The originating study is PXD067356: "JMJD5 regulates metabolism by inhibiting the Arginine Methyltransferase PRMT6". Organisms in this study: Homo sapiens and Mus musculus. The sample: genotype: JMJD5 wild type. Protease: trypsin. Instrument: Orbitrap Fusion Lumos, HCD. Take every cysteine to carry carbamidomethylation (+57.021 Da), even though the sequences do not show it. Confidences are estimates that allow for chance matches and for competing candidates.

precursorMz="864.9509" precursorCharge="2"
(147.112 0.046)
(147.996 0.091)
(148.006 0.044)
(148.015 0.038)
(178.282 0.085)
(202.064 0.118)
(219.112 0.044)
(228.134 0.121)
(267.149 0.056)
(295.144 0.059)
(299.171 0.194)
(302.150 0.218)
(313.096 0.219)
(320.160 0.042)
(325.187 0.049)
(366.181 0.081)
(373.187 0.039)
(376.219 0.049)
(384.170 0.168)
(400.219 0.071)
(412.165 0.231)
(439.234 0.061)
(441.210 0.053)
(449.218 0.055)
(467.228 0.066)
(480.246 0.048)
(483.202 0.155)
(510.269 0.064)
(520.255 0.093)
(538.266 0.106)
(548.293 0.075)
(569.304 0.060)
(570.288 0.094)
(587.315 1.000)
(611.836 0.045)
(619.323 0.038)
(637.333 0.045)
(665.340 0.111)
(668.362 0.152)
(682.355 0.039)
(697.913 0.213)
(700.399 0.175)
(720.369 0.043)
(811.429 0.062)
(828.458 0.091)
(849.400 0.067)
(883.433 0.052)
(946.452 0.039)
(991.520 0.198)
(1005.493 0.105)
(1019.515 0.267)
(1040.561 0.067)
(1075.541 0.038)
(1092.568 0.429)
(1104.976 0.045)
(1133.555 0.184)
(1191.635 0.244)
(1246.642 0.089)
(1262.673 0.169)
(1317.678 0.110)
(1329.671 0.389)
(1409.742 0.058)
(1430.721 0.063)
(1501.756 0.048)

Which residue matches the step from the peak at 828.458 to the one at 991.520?
A residue mass of 163.063, that of tyrosine (Y), matches the observed gap of 163.062.

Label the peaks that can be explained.
147.112 y1, 376.219 y3, 587.315 y5, 700.399 y6, 828.458 y7, 991.520 y8, 1092.568 y9, 1191.635 y10, 1262.673 y11, 1409.742 y12, 320.160 b3, 467.228 b4, 538.266 b5, 637.333 b6, 569.304 y5-18, 570.288 y5-17, 811.429 y7-17, 1075.541 y9-17, 302.150 b3-18, 449.218 b4-18, 520.255 b5-18, 619.323 b6-18, 720.369 b7-18, 883.433 b8-18, 439.234 a4, 510.269 a5, 219.112 int. FA, 267.149 int. FF-28, 295.144 int. FF, 325.187 int. IPN, 366.181 int. FFA, 441.210 int. PNTQ

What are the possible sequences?
ATFFAVTYQIPNTQK (almost certain)

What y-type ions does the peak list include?
y1, y3, y5, y6, y7, y8, y9, y10, y11 and y12.

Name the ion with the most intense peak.
m/z 587.315 is labelled y5, which refers to the last 5 residues (PNTQK), charge 1+.